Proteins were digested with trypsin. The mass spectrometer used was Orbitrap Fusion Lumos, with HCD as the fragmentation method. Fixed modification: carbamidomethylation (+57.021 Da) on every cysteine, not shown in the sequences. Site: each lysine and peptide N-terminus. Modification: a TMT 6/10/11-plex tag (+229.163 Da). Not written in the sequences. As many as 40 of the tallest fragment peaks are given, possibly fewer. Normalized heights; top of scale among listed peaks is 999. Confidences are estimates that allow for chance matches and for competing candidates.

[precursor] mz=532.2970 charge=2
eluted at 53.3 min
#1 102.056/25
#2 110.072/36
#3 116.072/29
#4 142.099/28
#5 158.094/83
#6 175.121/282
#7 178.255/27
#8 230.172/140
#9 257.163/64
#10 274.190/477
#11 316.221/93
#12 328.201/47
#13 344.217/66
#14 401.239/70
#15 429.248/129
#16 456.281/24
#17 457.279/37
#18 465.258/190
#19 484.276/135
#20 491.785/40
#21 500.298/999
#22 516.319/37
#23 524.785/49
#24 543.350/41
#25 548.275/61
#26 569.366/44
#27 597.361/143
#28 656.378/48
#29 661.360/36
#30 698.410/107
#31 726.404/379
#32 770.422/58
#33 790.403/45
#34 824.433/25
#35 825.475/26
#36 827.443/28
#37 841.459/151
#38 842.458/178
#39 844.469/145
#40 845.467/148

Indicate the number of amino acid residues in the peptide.
The peptide has 7 residues.

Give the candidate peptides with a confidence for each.
NGM[+15.9949]LEVR
Confidence: 99%

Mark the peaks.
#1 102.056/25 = imm E
#2 110.072/36 = n/a
#3 116.072/29 = n/a
#4 142.099/28 = n/a
#5 158.094/83 = y1-NH3
#6 175.121/282 = y1
#7 178.255/27 = n/a
#8 230.172/140 = whole tag
#9 257.163/64 = y2-NH3
#10 274.190/477 = y2
#11 316.221/93 = a1
#12 328.201/47 = n/a
#13 344.217/66 = b1
#14 401.239/70 = b2
#15 429.248/129 = n/a
#16 456.281/24 = n/a
#17 457.279/37 = n/a
#18 465.258/190 = n/a
#19 484.276/135 = b3-CH4SO
#20 491.785/40 = n/a
#21 500.298/999 = parent-CH4SO²⁺
#22 516.319/37 = y4
#23 524.785/49 = n/a
#24 543.350/41 = n/a
#25 548.275/61 = b3
#26 569.366/44 = n/a
#27 597.361/143 = b4-CH4SO
#28 656.378/48 = y6-CH4SO
#29 661.360/36 = b4
#30 698.410/107 = n/a
#31 726.404/379 = b5-CH4SO
#32 770.422/58 = n/a
#33 790.403/45 = b5
#34 824.433/25 = n/a
#35 825.475/26 = b6-CH4SO
#36 827.443/28 = n/a
#37 841.459/151 = n/a
#38 842.458/178 = n/a
#39 844.469/145 = n/a
#40 845.467/148 = n/a

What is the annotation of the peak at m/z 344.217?
The peak at m/z 344.217 comes from b1, that is, the first residue (N), charge 1+.

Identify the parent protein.
Glucose-6-phosphate isomerase (pgi, B8G1G1), residues 186 to 192.